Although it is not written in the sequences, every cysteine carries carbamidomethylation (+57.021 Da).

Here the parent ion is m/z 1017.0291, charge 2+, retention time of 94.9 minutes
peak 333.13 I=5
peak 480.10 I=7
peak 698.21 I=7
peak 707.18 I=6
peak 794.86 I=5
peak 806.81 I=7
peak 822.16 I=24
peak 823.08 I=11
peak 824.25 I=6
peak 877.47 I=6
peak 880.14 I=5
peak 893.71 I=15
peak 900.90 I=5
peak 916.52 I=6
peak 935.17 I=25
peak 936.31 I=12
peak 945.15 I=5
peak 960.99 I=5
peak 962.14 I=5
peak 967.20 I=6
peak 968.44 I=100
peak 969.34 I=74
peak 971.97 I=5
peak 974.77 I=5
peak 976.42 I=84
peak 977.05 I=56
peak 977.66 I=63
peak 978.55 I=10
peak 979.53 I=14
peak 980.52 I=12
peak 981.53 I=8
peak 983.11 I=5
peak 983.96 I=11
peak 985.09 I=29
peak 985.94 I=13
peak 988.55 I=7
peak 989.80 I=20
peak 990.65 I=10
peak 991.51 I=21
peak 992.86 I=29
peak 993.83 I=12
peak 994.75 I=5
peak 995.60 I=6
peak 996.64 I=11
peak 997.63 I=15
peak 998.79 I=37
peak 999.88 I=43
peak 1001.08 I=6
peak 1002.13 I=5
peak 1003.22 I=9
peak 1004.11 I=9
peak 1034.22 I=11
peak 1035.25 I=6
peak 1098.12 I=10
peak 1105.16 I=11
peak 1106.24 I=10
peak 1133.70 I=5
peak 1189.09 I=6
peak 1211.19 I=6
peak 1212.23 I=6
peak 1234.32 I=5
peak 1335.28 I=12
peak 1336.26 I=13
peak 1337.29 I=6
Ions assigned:
y(3) +GEK: 333.13
y(4) +F: 480.10
y(6) +QV: 707.18
y(7) +D: 822.16
y(8) +L: 935.17
y(9) +V: 1034.22
y(10) +A: 1105.16
y(11) +E: 1234.32
y(12) +T: 1335.28
b(7): 698.21
b(11): 1098.12
y(17)-18^2: 893.71
y(7) iso1: 823.08
y(8) iso1: 936.31
y(9) iso1: 1035.25
y(12) iso1: 1336.26
Candidate: EVAGDLITEAVLDQVFGEK (confidence 90%)
Modified residues: none; Molecular formula: C90H145N21O32; Bond coverage: 9 of 18; Order taken from the database: E1-I7, Q14-V15, G17-K19

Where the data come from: Enzyme: trypsin. Frag. method: CID. Fragment tolerance: 0.5 m/z.